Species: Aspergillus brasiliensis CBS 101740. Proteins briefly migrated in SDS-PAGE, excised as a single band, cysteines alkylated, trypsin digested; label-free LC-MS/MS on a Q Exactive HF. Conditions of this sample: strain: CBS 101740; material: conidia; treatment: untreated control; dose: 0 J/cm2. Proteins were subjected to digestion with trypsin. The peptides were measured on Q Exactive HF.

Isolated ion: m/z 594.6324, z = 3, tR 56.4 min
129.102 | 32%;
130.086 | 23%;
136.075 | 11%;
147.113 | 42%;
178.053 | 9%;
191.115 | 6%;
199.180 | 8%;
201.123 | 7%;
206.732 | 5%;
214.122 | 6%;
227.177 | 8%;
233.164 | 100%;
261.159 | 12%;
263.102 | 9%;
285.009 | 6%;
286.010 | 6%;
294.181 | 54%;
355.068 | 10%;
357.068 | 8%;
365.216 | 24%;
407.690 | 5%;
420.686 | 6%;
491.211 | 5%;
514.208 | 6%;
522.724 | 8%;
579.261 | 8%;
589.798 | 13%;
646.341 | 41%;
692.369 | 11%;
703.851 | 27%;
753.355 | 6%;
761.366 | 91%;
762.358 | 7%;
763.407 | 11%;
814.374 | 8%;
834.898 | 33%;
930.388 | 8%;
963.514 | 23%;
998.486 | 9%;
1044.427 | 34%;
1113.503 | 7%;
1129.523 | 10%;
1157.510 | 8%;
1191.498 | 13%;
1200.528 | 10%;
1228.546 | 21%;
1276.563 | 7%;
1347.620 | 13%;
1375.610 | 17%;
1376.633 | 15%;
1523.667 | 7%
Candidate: LFDDLGRDNSGNIAFK
P(correct): 98%
Not ruled out: none in contention
PTMs: none
Elemental formula: C78H120N22O26
Mass error: +0.5 ppm
Share of listed intensity explained: 58%
Bond coverage: 8 of 15
Source protein: Uncharacterized protein (ASPBRDRAFT_119451, A0A1L9USW0)
Taxon: Aspergillus brasiliensis
Annotated peaks: 233.164 -> a2+; 761.366 -> y14++; 294.181 -> y2+; 147.113 -> y1+; 646.341 -> y12++; 834.898 -> y15++; 129.102 -> y1-H2O+; 703.851 -> y13++; 365.216 -> y3+; 130.086 -> y1-NH3+; 589.798 -> y11++; 261.159 -> b2+; 263.102 -> int. FD; 491.211 -> b4+